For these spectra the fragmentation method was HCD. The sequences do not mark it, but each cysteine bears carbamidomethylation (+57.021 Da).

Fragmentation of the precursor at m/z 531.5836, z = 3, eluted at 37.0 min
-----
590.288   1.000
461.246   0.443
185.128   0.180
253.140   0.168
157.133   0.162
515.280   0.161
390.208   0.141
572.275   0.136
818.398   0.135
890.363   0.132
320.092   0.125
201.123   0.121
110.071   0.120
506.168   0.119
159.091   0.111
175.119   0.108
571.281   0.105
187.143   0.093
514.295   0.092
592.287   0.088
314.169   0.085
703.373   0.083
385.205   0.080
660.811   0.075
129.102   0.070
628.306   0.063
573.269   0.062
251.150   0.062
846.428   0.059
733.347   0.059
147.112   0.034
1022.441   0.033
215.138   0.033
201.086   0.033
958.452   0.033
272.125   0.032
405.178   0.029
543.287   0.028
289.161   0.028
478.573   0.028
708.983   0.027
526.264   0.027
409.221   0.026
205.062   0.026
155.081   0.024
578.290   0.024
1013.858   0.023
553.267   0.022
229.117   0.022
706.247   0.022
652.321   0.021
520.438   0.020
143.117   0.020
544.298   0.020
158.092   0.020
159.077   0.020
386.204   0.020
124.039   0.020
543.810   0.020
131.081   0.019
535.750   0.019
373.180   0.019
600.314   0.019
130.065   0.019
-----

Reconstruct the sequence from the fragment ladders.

Precursor (3+) at m/z 531.5836: neutral mass 1591.729 Da.

In the y series, reading runs from the C-terminus and begins at water plus a proton (19.018):
y1 175.119: +156.101 = R
y2 289.161: +114.042 = N
y3 390.208: +101.047 = T
y4 461.246: +71.038 = A
y5 590.288: +129.042 = E
y6 703.373: +113.085 = L/I
y7 818.398: +115.025 = D
y9 1022.441: +204.043 = a gap that fits G + M(+15.99) (order open)
What is left from the last y ion to MH+: 570.30 = an open gap

b series from the N-terminal end, starting value H+ (1.007):
b2 185.128: +184.121 = a gap that fits A + L/I (order open)
b3 314.169: +129.041 = E
b4 385.205: +71.036 = A
b5 571.281: +186.076 = W
b6 628.306: +57.025 = G
b8 890.363: +262.057 = a gap that fits D + M(+15.99) (order open)

Between the cleavages of b 628.306 and y 818.398, by the precursor mass: 147.04 = M(+15.99)

Sequence with mass gaps: [184.121]EAWGM(ox)DLEATNR. L stands for leucine or isoleucine, which have the same mass.

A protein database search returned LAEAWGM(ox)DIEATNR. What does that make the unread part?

184.121 Da is LA, whose residues add up to 184.121.
The whole peptide comes to 1591.730 Da, against 1591.729 measured.

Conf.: 99%
Assignments:
ion	m/z
a2	157.13
y1-NH3	158.09
imm. W	159.09
y1	175.12
b2	185.13
internal AE	201.09
internal DI-CO	201.12
internal GM(ox)	205.06
internal DI	229.12
internal AEA	272.13
y2	289.16
b3	314.17
internal GM(ox)D	320.09
y3-NH3	373.18
b4	385.21
y3	390.21
y4	461.25
internal WGM(ox)D	506.17
a5	543.29
b5-H2O	553.27
b5	571.28
y5-H2O	572.28
y5-NH3	573.27
y5	590.29
a6	600.31
b6	628.31
y6	703.37
y7	818.40
b8	890.36
y9-CH4SO	958.45
y9	1022.44